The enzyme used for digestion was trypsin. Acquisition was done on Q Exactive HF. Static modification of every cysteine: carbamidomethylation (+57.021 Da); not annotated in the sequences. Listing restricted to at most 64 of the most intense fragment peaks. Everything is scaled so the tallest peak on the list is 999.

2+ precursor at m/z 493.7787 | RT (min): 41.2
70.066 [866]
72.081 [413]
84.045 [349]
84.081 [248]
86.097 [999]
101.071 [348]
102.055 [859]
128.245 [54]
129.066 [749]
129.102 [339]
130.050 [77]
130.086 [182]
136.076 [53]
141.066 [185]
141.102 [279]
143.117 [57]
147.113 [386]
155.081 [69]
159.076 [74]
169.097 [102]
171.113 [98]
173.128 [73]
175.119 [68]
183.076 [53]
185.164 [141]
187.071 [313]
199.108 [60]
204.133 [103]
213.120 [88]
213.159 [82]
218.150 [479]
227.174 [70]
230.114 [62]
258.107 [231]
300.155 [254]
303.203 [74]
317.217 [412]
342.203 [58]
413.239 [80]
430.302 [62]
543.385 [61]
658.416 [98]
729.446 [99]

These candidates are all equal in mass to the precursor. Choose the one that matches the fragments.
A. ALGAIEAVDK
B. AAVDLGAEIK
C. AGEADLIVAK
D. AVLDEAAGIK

C; AGEADLIVAK. Matched ions (b and y): 1 for A, 1 for B, 9 for C and 3 for D.

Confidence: 0.99
Matched peaks:
72.081 → V immonium
84.045 → E-H2O immonium
84.081 → K-NH3 immonium
86.097 → L/I immonium
101.071 → a2
102.055 → E immonium
129.066 → b2
129.102 → y1-H2O
130.086 → y1-NH3
143.117 → int(VA-CO)
147.113 → y1
159.076 → int(GE-CO)
171.113 → int(VA)
185.164 → int(IV-CO)
187.071 → int(GE)
213.159 → int(IV)
218.150 → y2
227.174 → int(LI)
230.114 → a3
258.107 → b3
300.155 → int(ADL)
317.217 → y3
342.203 → int(DLI)
413.239 → int(ADLI)
430.302 → y4
543.385 → y5
658.416 → y6
729.446 → y7